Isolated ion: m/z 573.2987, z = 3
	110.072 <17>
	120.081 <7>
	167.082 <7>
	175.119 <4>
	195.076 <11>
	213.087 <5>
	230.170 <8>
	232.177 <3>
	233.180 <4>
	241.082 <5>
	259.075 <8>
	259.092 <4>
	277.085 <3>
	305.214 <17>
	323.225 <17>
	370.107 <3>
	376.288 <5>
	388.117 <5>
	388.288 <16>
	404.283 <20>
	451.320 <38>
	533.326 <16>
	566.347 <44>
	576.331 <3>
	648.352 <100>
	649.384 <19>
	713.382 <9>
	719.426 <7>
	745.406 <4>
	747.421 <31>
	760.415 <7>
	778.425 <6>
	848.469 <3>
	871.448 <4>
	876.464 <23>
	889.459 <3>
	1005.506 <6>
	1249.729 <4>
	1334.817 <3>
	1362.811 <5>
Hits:
* [TMTpro]-VEDVEEM[Oxidation]DK[TMTpro] - almost certain
Modified residues: a TMTpro tag on the N-terminus, oxidation on M7 and a TMTpro tag on K9
Monoisotopic mass: 1716.8737 Da
Explained intensity: 72%
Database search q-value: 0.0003
From protein: Alpha-1,4 glucan phosphorylase (PYGM, A0A9F5J0H7)
Location: 641-649
Protein's organism: Python bivittatus
Stretches of unproven order: none
Explained peaks:
m/z 451.32: y1+
m/z 566.35: y2+
m/z 713.38: y3+
m/z 404.28: b1+
m/z 533.33: b2+
m/z 648.35: b3+
m/z 747.42: b4+
m/z 876.46: b5+
m/z 1005.51: b6+
m/z 649.38: y3-CH4SO+
m/z 778.43: y4-CH4SO+
m/z 376.29: a1+
m/z 719.43: a4+
m/z 848.47: a5+
m/z 241.08: int(EE-H2O)
m/z 259.08: int(EM[Oxidation]-H2O)
m/z 259.09: int(EE)
m/z 277.09: int(EM[Oxidation])
m/z 305.21: whole tag

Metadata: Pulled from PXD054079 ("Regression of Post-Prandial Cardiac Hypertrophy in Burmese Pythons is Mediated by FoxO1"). Sample from Python bivittatus. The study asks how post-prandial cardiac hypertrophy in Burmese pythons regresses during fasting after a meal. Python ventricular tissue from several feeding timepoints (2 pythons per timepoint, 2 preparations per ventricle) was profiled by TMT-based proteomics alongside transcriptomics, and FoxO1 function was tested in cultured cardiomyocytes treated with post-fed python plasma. Sample conditions: material: heart ventricle tissue; mixed: pooled feeding timepoints (TMT multiplex). Peptides were generated by digestion with trypsin. Mass spectrometer used: Q Exactive HF-X. Charge deconvolution was applied to those fragments whose charge was readable.